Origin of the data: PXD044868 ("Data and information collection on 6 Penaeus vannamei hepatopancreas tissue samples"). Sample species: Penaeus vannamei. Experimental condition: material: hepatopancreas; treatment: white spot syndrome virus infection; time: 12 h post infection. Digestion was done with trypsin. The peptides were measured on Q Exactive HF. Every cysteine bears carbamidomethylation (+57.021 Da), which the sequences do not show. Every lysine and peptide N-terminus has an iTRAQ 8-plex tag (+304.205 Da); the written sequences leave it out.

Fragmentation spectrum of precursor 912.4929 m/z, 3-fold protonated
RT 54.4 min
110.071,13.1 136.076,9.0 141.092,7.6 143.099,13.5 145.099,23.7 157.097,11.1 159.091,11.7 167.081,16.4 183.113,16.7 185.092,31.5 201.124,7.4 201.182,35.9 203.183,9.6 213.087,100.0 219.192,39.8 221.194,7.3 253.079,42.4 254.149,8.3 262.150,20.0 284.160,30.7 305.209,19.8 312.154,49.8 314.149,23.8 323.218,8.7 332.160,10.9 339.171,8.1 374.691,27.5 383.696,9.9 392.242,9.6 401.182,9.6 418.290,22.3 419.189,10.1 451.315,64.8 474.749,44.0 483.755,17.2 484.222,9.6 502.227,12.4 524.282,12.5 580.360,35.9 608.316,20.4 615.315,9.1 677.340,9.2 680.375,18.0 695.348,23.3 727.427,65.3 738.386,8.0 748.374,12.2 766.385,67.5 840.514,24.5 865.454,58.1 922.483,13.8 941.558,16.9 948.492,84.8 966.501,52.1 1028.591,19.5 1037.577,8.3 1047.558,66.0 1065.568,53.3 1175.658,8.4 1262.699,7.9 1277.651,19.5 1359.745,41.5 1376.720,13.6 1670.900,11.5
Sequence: SSESAVTVPDVPSFSTLFEK (firm, 99%)
Formula: C109[13C]14H195N27[15N]2O40 | Calculated mass: 2734.4527 Da | Share of listed intensity explained: 71% | Bonds covered: 17 of 19 | Source protein: Hemocyanin (A0A088MK65) | Residues: 540-559 | Taxon: Penaeus vannamei | Residues whose order the peaks leave open: S2-E3, P9-D10
Interpreted peaks:
internal PS-CO	157.097
internal PS-H2O	167.081
internal VT-H2O	183.113
internal PS	185.092
internal VT	201.124
internal PD	213.087
internal VPS	284.160
internal VPD	312.154
internal PSF-H2O	314.149
internal PSF	332.160
b1	392.242
internal PSFS	419.189
y1	451.315
y2	580.360
b3	608.316
b4-H2O	677.340
y9^2	680.375
b4	695.348
y3	727.427
a5	738.386
b5-H2O	748.374
b5	766.385
y4	840.514
b6	865.454
y5	941.558
b7-H2O	948.492
b7	966.501
y6	1028.591
a8	1037.577
b8-H2O	1047.558
b8	1065.568
y7	1175.658
y8	1262.699
b10	1277.651
y9	1359.745
b11	1376.720
y12	1670.900